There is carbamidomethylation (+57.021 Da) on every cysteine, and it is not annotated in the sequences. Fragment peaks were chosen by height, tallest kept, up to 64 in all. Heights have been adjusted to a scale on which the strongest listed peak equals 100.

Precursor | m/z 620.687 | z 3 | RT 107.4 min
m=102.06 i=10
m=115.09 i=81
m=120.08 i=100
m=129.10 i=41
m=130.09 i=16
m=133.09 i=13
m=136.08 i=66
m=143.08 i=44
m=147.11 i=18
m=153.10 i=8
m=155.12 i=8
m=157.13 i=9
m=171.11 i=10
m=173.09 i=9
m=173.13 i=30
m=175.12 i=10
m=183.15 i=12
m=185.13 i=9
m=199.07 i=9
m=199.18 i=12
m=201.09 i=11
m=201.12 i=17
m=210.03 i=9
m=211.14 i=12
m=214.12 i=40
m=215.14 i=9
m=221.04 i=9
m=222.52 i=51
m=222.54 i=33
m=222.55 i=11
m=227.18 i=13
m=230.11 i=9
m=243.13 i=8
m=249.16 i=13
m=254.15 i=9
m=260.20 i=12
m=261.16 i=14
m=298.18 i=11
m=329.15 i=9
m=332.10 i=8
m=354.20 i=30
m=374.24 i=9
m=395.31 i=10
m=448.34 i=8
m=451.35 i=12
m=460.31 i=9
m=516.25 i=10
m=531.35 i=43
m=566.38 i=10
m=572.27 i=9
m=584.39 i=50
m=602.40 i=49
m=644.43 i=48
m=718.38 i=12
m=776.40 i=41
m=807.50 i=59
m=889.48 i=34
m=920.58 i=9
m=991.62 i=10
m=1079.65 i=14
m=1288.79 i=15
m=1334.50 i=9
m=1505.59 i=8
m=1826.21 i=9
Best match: [+43.0058]-VAEQTPLSALYLASLIK
Assignment confidence: very strong
Modifications: carbamylation on the N-terminus
Formula: C85H142N20O26
Protein: Aldehyde dehydrogenase X, mitochondrial (ALDH1B1, P30837)
Taxon: Homo sapiens
Measured neutral mass: 1859.039 Da
Order not fixed by the main ion series: E3-T5, P6-S8, S14-L15
Marked peaks: 102.06 -> immonium E, 115.09 -> a(1), 129.10 -> y(1)-H2O, 130.09 -> y(1)-NH3, 136.08 -> immonium Y, 143.08 -> b(1), 147.11 -> y(1), 214.12 -> b(2), 260.20 -> y(2), 298.18 -> internal PLS, 329.15 -> internal AEQ, 460.31 -> y(4), 531.35 -> y(5), 572.27 -> b(5), 644.43 -> y(6), 807.50 -> y(7), 920.58 -> y(8), 991.62 -> y(9), 1288.79 -> y(12)

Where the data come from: Sampled organism(s): Homo sapiens. Experimental condition: material: kidney tissue; method: LC-MS/MS, Q Exactive HF. Proteins were proteolysed with trypsin. For these spectra the fragmentation method was HCD.